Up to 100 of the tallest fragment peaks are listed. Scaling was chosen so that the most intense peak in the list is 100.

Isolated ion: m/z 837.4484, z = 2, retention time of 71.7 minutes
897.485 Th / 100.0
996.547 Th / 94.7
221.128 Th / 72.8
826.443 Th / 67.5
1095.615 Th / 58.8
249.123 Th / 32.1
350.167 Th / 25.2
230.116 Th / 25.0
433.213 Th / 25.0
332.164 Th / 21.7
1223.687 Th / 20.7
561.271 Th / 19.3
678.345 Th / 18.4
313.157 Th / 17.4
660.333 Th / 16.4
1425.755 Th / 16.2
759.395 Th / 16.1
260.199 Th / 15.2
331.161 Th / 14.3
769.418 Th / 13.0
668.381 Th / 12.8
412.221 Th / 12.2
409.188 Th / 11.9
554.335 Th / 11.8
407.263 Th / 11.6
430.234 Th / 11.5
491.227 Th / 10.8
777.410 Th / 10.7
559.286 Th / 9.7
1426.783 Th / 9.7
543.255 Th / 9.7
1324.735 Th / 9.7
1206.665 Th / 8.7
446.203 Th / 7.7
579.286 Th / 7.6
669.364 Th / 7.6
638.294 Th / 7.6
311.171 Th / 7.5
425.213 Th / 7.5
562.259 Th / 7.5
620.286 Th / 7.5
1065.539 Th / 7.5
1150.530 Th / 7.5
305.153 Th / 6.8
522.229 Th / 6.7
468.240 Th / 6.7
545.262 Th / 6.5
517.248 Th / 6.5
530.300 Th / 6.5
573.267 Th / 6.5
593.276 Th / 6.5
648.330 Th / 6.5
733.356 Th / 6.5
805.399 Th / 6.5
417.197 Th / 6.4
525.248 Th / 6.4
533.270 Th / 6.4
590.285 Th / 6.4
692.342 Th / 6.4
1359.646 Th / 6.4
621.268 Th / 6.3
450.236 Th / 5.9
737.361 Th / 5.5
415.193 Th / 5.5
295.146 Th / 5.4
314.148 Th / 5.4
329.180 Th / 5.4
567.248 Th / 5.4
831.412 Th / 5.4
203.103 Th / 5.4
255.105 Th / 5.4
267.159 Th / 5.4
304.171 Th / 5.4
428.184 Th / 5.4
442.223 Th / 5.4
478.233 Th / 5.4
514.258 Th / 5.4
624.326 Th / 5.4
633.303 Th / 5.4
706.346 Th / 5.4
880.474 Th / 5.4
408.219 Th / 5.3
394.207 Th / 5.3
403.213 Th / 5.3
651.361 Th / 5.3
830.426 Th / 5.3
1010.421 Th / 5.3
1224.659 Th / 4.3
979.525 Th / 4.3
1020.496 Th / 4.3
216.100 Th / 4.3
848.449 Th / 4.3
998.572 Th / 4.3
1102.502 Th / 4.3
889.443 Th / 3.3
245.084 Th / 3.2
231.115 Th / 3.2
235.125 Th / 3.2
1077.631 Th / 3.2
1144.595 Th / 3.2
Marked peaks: 203.103: internal TT | 216.100: internal TN | 221.128: a2 | 231.115: b2-H2O | 249.123: b2 | 260.199: y2 | 295.146: internal FF | 311.171: internal TQV-H2O | 329.180: internal TQV | 331.161: internal TTQ | 332.164: b3-H2O | 350.167: b3 | 407.263: y3 | 409.188: internal NFF | 433.213: b4-H2O | 554.335: y4 | 561.271: b5-H2O | 562.259: b5-NH3 | 579.286: b5 | 651.361: y5-NH3 | 660.333: b6-H2O | 668.381: y5 | 678.345: b6 | 759.395: b7-H2O | 769.418: y6 | 777.410: b7 | 826.443: y7 | 830.426: b8-H2O | 831.412: b8-NH3 | 848.449: b8 | 897.485: y8 | 979.525: y9-NH3 | 996.547: y9 | 1095.615: y10 | 1206.665: y11-NH3 | 1223.687: y11 | 1324.735: y12 | 1425.755: y13
What it could be:
- TFTTQVVAGTNFFIK (confident)
Mods: none | Formula: C79H120N18O22 | Mass error: -0.1 ppm | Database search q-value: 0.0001

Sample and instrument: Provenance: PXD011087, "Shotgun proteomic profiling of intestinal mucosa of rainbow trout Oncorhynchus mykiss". Organism of origin: Oncorhynchus mykiss. Enzyme: trypsin. The peptides were measured on TripleTOF 5600.